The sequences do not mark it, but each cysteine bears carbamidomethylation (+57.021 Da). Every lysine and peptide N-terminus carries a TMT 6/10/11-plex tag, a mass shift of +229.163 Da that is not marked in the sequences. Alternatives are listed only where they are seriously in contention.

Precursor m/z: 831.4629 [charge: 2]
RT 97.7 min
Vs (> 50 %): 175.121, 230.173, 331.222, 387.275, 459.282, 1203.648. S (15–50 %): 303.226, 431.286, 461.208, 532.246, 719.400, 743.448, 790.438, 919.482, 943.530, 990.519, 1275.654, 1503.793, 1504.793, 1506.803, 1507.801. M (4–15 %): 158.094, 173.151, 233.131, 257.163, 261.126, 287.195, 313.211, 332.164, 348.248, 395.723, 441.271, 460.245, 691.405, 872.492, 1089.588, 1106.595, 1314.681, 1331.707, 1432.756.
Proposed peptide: TQPYAEAVADLVR (99%)
Formula: C71[13C]4H121N18[15N]O23; Mass error: +7.5 ppm; Backbone bonds with an ion: 10 of 12; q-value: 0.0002; Observed mass: 1660.911 Da; Residues whose order the peaks leave open: A9-D10, L11-V12
Peak assignments:
175.12,y1 +R
387.28,y3 +LV
743.45,y7
872.49,y8 +E
943.53,y9 +A
1106.60,y10 +Y
1203.65,y11 +P
1331.71,y12 +Q
331.22,b1 +T
459.28,b2 +Q
719.40,b4 +PY
790.44,b5 +A
919.48,b6 +E
990.52,b7 +A
1089.59,b8 +V
1275.65,b10 +AD
158.09,y1-NH3
257.16,y2-NH3
1314.68,y12-NH3
441.27,b2-H2O
303.23,a1
431.29,a2
691.41,a4
233.13,internal PY-CO
261.13,internal PY
332.16,internal PYA
461.21,internal PYAE
532.25,internal PYAEA
230.17,tag ion

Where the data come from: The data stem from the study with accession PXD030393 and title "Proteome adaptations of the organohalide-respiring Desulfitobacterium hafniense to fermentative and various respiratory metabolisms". Species of origin: Desulfitobacterium hafniense DCB-2. Protein cleavage by trypsin. The peptide ions were fragmented by HCD; the mass spectrometer was Orbitrap Fusion Lumos.